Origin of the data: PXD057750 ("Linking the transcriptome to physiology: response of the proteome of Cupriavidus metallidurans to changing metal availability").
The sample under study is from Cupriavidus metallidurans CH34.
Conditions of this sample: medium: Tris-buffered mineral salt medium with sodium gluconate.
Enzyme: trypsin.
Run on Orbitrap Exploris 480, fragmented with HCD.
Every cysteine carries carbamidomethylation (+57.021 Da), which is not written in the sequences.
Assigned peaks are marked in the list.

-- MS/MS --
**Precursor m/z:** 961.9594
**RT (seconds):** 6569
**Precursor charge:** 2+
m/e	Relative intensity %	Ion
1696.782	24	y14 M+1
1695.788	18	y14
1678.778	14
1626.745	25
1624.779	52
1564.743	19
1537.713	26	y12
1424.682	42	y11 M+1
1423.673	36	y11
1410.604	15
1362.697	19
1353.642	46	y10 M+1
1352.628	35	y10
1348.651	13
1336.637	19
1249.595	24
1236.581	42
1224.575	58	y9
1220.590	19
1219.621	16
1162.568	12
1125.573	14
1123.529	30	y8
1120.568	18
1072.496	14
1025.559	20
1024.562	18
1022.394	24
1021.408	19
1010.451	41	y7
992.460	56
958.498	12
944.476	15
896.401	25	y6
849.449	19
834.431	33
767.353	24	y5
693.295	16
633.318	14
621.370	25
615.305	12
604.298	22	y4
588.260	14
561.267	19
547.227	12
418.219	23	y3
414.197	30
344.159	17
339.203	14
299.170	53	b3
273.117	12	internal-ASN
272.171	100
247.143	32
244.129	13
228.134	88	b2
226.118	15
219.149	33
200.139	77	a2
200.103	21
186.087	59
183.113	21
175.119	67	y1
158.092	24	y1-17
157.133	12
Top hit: NLASNAQTLNEYWGWR [confident, 99%]
PTMs: none; Formula: C86H123N25O26; Error: -1.5 ppm; Explained intensity: 43%; Protein: Acyl-CoA synthetase (AMP-forming)/AMP-acid ligase II (matB, Q1LJK9); Observed mass: 1921.904 Da